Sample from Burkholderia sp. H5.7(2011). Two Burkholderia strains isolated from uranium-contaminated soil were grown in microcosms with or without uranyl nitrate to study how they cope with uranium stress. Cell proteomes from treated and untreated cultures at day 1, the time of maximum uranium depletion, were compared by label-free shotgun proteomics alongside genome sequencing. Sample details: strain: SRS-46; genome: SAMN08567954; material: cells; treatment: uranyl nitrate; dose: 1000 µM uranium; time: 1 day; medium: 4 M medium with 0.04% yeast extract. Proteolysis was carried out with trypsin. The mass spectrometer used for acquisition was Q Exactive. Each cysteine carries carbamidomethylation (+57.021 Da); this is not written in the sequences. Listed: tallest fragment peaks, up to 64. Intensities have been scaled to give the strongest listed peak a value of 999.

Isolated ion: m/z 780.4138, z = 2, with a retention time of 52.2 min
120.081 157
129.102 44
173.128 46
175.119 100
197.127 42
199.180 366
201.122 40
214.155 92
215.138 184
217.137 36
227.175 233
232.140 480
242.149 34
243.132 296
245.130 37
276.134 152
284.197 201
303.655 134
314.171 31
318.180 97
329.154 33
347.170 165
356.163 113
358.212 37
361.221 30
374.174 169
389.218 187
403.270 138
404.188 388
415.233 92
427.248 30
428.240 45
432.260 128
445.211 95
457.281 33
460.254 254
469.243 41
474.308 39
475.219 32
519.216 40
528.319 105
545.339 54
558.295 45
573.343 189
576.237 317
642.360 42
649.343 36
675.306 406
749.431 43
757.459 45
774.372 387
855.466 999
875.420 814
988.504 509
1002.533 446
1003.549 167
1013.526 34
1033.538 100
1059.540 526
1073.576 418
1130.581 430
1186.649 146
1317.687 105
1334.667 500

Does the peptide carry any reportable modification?
No, there is none to report.

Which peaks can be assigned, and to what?
imm(F) 120.08
y1 175.12
a2 215.14
b2 243.13
b3-H2O 356.16
LML internal 358.21
b3 374.17
y8++ 428.24
b4-H2O 469.24
y4 475.22
b5 558.30
y8 855.47
y9 1002.53
y10 1073.58
y11 1186.65
y12 1317.69

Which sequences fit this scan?
ELMLAFPALVNGER (high)
Likely also present: ILGFAALTVVGDGDGR (2+), giving b2 227.18, y2 232.14, b3 284.20, y3 347.17, y4 404.19, y5 519.22, y6 576.24, y7 675.31, y8 774.37, y9 875.42, y10 988.50, y11 1059.54, y12 1130.58, y14 1334.67